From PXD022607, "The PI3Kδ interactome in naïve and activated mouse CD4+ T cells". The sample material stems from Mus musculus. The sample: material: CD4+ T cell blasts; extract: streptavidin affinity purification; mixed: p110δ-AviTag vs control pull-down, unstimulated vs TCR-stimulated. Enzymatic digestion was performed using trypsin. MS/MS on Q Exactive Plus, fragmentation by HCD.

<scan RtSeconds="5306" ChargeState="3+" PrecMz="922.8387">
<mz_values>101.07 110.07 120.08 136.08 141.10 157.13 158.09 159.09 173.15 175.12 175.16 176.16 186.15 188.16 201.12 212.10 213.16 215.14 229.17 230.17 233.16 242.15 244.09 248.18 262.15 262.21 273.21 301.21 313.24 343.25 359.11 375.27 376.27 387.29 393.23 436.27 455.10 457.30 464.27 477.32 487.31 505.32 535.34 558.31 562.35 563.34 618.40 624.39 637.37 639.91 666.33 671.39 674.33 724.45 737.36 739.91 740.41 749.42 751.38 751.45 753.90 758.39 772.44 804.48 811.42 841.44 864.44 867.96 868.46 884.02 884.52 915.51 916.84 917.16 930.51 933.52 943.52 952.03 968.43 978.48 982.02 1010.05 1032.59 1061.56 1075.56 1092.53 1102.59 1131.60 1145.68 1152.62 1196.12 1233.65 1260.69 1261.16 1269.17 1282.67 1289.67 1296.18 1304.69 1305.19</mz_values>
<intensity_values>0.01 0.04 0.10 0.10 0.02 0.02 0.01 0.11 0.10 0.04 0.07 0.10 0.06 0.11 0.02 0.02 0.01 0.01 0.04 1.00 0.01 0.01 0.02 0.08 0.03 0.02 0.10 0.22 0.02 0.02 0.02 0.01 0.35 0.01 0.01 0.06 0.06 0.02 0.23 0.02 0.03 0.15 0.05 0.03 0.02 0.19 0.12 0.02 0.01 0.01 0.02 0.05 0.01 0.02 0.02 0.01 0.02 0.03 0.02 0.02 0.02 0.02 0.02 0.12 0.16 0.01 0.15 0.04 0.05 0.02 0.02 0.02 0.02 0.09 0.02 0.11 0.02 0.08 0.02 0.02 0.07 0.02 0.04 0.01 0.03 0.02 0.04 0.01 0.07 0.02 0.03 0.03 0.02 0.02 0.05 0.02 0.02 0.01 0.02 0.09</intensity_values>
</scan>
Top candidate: [TMT6plex]-AYVWDNNK[TMT6plex]D[Carbamidomethyl]LVEWLEK[TMT6plex] (confidence 0.70)
Fragment matches: 230.17 = intact tag, 376.27 = y1, 464.27 = b2, 301.21 = b1, 563.34 = b3, 811.42 = b9++, 864.44 = b5, 505.32 = y2, 618.40 = y3, 804.48 = y4, 933.52 = y5, 159.09 = Imm-W, 273.21 = a1, 136.08 = Imm-Y, 917.16 = parent-NH3+++, 952.03 = y11++, 1145.68 = y7, 982.02 = b12++, 436.27 = a2, 868.46 = b10++ 13C, 535.34 = a3, 1102.59 = y13++, 867.96 = b10++, 1032.59 = y6, 749.42 = b4, 1233.65 = y15++, 487.31 = y2-H2O, 1196.12 = b15++, 978.48 = b6, 758.39 = int. NNK[TMT6plex]D[Carbamidomethyl], 1092.53 = b7, 915.51 = y5-H2O, 916.84 = parent-H2O+++, 943.52 = y11-NH3++, 213.16 = int. LV, 1131.60 = b14++